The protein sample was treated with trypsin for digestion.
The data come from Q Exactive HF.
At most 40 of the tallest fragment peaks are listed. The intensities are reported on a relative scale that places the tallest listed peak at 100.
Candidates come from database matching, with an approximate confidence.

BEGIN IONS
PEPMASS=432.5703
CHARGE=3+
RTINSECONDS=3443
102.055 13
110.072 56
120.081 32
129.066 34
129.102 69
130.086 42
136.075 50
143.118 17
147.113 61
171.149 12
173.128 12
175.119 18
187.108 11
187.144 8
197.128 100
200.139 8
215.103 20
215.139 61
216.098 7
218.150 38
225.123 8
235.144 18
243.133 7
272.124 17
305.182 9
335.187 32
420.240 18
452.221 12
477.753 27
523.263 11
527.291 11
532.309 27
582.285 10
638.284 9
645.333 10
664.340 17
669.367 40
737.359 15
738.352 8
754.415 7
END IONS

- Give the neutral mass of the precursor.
  1294.689 Da = 3 × (m/z − 1.00728).

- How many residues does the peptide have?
  Its length is 12 residues.

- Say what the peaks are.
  [(129.10, "y1-H2O"), (215.14, "a2"), (147.11, "y1"), (110.07, "imm(H)"), (130.09, "y1-NH3"), (669.37, "y6"), (218.15, "y2"), (335.19, "y6^2"), (477.75, "y9^2"), (532.31, "y5"), (215.10, "int. VD"), (420.24, "y8^2"), (272.12, "int. VDG"), (102.06, "a1"), (452.22, "int. HSQV"), (187.11, "int. VD-CO"), (527.29, "y10^2"), (200.14, "y2-H2O"), (225.12, "b2-H2O"), (216.10, "int. SQ"), (243.13, "b2")]

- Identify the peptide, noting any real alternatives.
  EIVDGIHSQVAK
Probability: 99%
Alternative assignments: none in contention